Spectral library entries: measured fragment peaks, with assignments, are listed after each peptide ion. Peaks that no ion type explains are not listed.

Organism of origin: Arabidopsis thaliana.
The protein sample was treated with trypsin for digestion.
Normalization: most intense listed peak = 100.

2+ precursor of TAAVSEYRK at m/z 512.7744
145.097=43% (a(2))
147.112=4% (y(1))
173.092=44% (b(2))
226.120=2% (b(3)-H2O)
244.129=33% (b(3))
391.214=4% (y(6)(2+))
426.729=6% (y(7)(2+))
462.251=4% (y(8)(2+))
466.275=20% (y(3))
559.280=16% (b(6))
595.322=5% (y(4))
682.351=100% (y(5))
781.422=42% (y(6))
852.455=89% (y(7))
923.489=9% (y(8))
Certainty: 95%

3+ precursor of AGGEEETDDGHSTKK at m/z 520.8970
147.113=38% (y(1))
186.088=29% (b(3))
463.289=52% (y(4))
550.258=85% (y(10)-H2O(2+))
559.261=31% (y(10)(2+))
623.779=79% (y(11)(2+))
657.366=38% (y(6))
716.812=51% (y(13)(2+))
745.322=100% (y(14)(2+))
988.464=100% (y(9))
Certainty: 99%